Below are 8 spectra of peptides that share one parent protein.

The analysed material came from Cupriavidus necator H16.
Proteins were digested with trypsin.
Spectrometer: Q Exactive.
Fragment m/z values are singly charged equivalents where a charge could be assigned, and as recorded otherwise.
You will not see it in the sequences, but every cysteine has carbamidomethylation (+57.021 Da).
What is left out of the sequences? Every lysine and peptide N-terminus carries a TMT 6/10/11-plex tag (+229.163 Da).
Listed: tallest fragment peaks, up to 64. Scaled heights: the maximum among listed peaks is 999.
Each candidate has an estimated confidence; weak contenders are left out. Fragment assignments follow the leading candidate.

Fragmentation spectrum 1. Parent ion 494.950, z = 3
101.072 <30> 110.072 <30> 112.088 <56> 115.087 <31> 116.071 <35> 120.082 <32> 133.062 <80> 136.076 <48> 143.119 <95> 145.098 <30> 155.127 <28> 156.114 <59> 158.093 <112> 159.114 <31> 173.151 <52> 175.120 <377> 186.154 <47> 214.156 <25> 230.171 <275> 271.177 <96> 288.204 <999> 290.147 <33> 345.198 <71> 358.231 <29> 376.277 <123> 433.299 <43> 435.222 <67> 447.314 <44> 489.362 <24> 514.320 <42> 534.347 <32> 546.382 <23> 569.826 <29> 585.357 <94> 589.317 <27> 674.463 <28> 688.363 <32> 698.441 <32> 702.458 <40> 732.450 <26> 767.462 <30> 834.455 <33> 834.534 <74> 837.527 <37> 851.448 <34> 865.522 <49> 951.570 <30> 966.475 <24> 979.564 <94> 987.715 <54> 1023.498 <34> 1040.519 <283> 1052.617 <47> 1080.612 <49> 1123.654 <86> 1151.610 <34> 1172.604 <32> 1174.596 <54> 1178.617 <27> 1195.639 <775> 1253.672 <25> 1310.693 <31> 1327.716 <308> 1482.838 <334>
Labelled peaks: 175.12 is y_1; 288.20 is y_2; 569.83 is y_7^2+; 345.20 is b_1; 702.46 is b_2; 865.52 is b_3; 979.56 is b_4; 1080.61 is b_5; 1195.64 is b_6; 158.09 is y_1-NH3; 271.18 is y_2-NH3; 1178.62 is b_6-NH3; 589.32 is b_6-H2O^2+; 674.46 is a_2; 837.53 is a_3; 951.57 is a_4; 1052.62 is a_5; 1482.84 is prec; 112.09 is Imm-R-NH3; 136.08 is Imm-Y; 230.17 is cleaved tag
Possible sequences:
  DKYNTDLR (99%)

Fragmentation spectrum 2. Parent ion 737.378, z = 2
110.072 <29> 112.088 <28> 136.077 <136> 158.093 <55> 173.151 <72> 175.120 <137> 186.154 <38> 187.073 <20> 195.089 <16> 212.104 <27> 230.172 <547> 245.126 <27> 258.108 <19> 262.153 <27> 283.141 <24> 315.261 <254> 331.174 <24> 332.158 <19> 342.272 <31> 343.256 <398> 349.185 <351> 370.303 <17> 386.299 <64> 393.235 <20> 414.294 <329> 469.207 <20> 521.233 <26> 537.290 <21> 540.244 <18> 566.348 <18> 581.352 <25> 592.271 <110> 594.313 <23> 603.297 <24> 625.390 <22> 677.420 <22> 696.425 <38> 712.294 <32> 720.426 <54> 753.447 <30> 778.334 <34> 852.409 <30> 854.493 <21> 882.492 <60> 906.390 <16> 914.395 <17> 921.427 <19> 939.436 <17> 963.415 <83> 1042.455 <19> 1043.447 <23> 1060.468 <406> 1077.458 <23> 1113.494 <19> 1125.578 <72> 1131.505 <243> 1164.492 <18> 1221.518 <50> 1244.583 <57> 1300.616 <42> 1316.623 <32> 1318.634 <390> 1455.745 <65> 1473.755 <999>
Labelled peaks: 175.12 is y_1; 262.15 is y_2; 349.19 is y_3; 521.23 is y_5; 592.27 is y_6; 778.33 is y_8; 906.39 is y_10; 963.42 is y_11; 1060.47 is y_12; 1131.51 is y_13; 343.26 is b_1; 414.29 is b_2; 625.39 is b_5; 696.43 is b_6; 753.45 is b_7; 882.49 is b_8; 1125.58 is b_11; 158.09 is y_1-NH3; 245.13 is y_2-NH3; 331.17 is y_3-H2O; 332.16 is y_3-NH3; 1042.46 is y_12-H2O; 1043.45 is y_12-NH3; 1113.49 is y_13-H2O; 315.26 is a_1; 386.30 is a_2; 854.49 is a_8; 1473.76 is prec; 187.07 is int(GE); 212.10 is int(PGG); 258.11 is int(AGE); 283.14 is int(APGG); 469.21 is int(PGGAGE); 112.09 is Imm-R-NH3; 230.17 is cleaved tag
Possible sequences:
  IAPGGAGEAGDSSR (99%)

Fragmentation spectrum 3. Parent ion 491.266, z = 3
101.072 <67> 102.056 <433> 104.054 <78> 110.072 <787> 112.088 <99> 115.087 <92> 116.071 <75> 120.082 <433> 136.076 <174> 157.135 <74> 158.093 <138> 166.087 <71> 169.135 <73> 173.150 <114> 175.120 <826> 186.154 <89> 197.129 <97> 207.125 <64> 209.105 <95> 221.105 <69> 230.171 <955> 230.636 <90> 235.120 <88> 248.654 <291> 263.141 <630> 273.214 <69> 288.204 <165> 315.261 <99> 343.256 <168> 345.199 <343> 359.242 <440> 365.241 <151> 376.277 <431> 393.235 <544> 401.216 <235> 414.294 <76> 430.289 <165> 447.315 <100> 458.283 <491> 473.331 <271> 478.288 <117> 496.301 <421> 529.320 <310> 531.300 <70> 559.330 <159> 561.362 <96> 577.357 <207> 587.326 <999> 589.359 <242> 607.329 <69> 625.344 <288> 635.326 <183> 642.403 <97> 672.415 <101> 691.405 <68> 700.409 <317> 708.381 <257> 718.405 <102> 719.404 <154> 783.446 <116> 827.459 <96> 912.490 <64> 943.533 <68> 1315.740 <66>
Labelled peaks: 175.12 is y_1; 288.20 is y_2; 359.24 is y_3; 496.30 is y_4; 248.65 is y_4^2+; 625.34 is y_5; 345.20 is b_1; 458.28 is b_2; 587.33 is b_3; 700.41 is b_4; 158.09 is y_1-NH3; 478.29 is y_4-H2O; 607.33 is y_5-H2O; 708.38 is y_6-CH4SO; 783.45 is b_5-CH4SO; 912.49 is b_6-CH4SO; 430.29 is a_2; 559.33 is a_3; 672.42 is a_4; 209.11 is int(HA); 102.06 is Imm-E; 104.05 is Imm-M; 110.07 is Imm-H; 112.09 is Imm-R-NH3; 230.17 is cleaved tag
Possible sequences:
  DIELM[+15.9949]EHALR (99%)

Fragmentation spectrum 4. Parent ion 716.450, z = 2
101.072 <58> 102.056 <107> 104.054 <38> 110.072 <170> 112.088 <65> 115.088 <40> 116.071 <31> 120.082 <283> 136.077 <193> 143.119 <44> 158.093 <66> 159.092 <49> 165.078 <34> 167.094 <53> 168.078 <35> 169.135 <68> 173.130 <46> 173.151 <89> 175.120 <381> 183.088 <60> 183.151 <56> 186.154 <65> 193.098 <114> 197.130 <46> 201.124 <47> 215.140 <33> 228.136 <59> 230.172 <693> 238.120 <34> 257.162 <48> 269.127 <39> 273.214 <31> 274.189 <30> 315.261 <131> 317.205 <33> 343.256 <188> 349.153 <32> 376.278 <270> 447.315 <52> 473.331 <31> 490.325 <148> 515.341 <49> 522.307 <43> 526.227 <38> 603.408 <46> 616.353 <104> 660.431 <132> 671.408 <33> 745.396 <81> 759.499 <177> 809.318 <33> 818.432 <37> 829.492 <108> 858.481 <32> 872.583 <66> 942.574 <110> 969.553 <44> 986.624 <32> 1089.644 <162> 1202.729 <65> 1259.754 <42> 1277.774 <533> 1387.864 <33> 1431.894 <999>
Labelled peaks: 175.12 is y_1; 274.19 is y_2; 829.49 is y_8; 942.57 is y_9; 1089.64 is y_10; 343.26 is b_1; 490.33 is b_2; 603.41 is b_3; 660.43 is b_4; 759.50 is b_5; 872.58 is b_6; 986.62 is b_7; 158.09 is y_1-NH3; 257.16 is y_2-NH3; 315.26 is a_1; 1431.89 is prec; 112.09 is Imm-R-NH3; 120.08 is Imm-F; 230.17 is cleaved tag
Possible sequences:
  LFLGVINATVR (99%)

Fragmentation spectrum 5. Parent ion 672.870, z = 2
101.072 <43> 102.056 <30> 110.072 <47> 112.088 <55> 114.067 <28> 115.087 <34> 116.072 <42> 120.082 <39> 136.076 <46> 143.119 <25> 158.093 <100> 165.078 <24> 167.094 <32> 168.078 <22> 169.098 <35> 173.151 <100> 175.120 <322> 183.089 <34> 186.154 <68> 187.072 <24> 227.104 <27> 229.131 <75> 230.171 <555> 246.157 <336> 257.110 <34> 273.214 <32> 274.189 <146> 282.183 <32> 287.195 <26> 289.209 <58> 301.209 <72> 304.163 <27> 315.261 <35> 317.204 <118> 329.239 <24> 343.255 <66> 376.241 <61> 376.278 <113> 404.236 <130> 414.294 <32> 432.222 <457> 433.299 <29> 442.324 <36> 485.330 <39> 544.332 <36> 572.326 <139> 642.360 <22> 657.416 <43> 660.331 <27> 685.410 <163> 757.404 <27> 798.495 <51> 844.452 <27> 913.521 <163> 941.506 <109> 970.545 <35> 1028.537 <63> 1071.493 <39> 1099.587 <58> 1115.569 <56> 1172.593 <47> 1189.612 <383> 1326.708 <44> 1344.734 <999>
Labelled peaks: 175.12 is y_1; 246.16 is y_2; 432.22 is y_4; 660.33 is y_6; 844.45 is y_8; 941.51 is y_9; 1028.54 is y_10; 317.20 is b_1; 404.24 is b_2; 572.33 is b_4; 685.41 is b_5; 798.50 is b_6; 913.52 is b_7; 970.55 is b_8; 1099.59 is b_9; 158.09 is y_1-NH3; 229.13 is y_2-NH3; 289.21 is a_1; 376.24 is a_2; 544.33 is a_4; 657.42 is a_5; 1344.73 is prec; 282.18 is int(PAL); 102.06 is Imm-E; 112.09 is Imm-R-NH3; 230.17 is cleaved tag
Possible sequences:
  SSPALLDGEAR (99%)

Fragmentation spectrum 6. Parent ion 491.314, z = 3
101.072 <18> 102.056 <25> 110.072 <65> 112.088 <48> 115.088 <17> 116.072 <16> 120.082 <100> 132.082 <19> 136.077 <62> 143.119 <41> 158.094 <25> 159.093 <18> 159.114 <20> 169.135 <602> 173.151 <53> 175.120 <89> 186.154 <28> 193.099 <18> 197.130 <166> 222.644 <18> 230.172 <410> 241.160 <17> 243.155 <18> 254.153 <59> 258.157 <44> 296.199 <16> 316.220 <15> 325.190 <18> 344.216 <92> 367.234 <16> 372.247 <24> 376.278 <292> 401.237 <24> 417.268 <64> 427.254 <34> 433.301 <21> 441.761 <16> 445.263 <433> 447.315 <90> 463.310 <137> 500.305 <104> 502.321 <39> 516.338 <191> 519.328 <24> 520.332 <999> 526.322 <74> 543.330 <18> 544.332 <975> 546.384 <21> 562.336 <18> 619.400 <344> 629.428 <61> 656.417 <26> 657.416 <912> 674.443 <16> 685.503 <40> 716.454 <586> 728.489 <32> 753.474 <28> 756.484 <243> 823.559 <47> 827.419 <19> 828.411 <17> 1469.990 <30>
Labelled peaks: 376.28 is y_1; 463.31 is y_2; 520.33 is y_3; 619.40 is y_4; 716.45 is y_5; 344.22 is b_1; 445.26 is b_2; 544.33 is b_3; 657.42 is b_4; 756.48 is b_5; 502.32 is y_3-H2O; 427.25 is b_2-H2O; 526.32 is b_3-H2O; 316.22 is a_1; 417.27 is a_2; 516.34 is a_3; 728.49 is a_5; 169.14 is int(VP-CO); 197.13 is int(VP); 254.15 is int(PVG); 296.20 is int(VPV); 230.17 is cleaved tag
Possible sequences:
  NTVIVPVGSK (99%)

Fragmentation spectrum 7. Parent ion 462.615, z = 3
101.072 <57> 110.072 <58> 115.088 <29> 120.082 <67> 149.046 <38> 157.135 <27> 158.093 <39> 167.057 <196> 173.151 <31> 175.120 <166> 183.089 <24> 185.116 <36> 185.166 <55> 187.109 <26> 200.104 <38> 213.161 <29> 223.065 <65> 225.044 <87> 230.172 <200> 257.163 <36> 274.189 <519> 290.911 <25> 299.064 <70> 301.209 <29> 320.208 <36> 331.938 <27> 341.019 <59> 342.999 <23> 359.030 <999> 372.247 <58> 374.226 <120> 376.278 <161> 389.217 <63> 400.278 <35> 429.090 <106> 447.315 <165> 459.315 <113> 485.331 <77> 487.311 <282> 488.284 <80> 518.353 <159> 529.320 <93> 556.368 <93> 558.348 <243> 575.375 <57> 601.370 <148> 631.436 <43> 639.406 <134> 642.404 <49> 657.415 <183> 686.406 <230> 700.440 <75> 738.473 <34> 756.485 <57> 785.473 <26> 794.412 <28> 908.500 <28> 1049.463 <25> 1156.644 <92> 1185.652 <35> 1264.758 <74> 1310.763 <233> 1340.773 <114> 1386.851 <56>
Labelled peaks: 175.12 is y_1; 274.19 is y_2; 389.22 is y_3; 488.28 is y_4; 601.37 is y_5; 700.44 is y_6; 374.23 is b_2; 487.31 is b_3; 558.35 is b_4; 686.41 is b_5; 785.47 is b_6; 158.09 is y_1-NH3; 257.16 is y_2-NH3; 459.32 is a_3; 101.07 is Imm-Q; 230.17 is cleaved tag
Possible sequences:
  SGIAQVLVDVR (99%)

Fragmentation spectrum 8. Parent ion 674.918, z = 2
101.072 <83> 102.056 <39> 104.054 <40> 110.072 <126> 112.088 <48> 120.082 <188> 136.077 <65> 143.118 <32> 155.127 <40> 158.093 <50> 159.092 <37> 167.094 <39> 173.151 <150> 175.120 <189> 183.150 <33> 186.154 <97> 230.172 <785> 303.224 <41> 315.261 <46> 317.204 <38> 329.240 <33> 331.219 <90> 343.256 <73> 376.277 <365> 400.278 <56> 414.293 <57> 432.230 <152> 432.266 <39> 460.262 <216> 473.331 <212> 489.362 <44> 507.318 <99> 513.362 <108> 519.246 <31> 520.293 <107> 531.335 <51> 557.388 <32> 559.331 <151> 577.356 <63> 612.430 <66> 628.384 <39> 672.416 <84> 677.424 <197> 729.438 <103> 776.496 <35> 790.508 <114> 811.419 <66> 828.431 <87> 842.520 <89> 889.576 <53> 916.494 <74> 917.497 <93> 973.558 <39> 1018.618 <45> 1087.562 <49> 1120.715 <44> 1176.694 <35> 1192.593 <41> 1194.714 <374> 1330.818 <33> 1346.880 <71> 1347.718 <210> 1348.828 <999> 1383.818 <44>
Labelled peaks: 376.28 is y_1; 507.32 is y_2; 677.42 is y_4; 790.51 is y_5; 889.58 is y_6; 1018.62 is y_7; 331.22 is b_1; 460.26 is b_2; 559.33 is b_3; 672.42 is b_4; 729.44 is b_5; 842.52 is b_6; 973.56 is b_7; 303.22 is a_1; 432.27 is a_2; 531.34 is a_3; 1348.83 is prec; 102.06 is Imm-E; 104.05 is Imm-M; 230.17 is cleaved tag
Possible sequences:
  TEVLGLMK (99%)

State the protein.
NAD-glutamate dehydrogenase (gudB, Q0KBX7).